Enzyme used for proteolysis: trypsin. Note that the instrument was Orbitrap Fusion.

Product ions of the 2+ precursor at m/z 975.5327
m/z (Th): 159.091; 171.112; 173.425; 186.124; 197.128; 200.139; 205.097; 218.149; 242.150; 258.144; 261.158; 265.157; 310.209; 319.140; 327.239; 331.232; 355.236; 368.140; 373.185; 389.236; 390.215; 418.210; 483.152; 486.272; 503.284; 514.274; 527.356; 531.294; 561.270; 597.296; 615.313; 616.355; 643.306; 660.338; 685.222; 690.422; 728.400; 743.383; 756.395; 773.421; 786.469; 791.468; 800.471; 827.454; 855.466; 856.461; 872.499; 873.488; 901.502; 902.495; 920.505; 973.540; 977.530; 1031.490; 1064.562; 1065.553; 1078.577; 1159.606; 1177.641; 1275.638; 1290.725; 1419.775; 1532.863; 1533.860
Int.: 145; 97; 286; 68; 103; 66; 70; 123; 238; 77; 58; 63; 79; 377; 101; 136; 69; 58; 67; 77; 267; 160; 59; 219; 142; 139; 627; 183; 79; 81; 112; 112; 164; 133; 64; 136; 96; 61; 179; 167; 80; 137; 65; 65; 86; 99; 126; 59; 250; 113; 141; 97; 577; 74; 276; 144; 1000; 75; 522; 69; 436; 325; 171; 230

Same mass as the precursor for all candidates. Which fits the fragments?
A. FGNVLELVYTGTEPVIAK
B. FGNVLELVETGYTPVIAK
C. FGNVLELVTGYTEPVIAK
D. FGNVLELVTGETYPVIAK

Which one? D, FGNVLELVTGETYPVIAK.

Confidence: 99%
Marked peaks: 218.149 is y2, 331.232 is y3, 527.356 is y5, 690.422 is y6, 791.468 is y7, 920.505 is y8, 977.530 is y9, 1078.577 is y10, 1177.641 is y11, 1290.725 is y12, 1419.775 is y13, 1532.863 is y14, 873.488 is y16++, 205.097 is b2, 319.140 is b3, 418.210 is b4, 531.294 is b5, 660.338 is b6, 773.421 is b7, 872.499 is b8, 973.540 is b9, 1159.606 is b11, 200.139 is y2-H2O, 902.495 is y8-H2O, 514.274 is b5-NH3, 643.306 is b6-NH3, 756.395 is b7-NH3, 855.466 is b8-NH3, 390.215 is a4, 197.128 is int(PV), 258.144 is int(VTG), 1533.860 is y14 isotope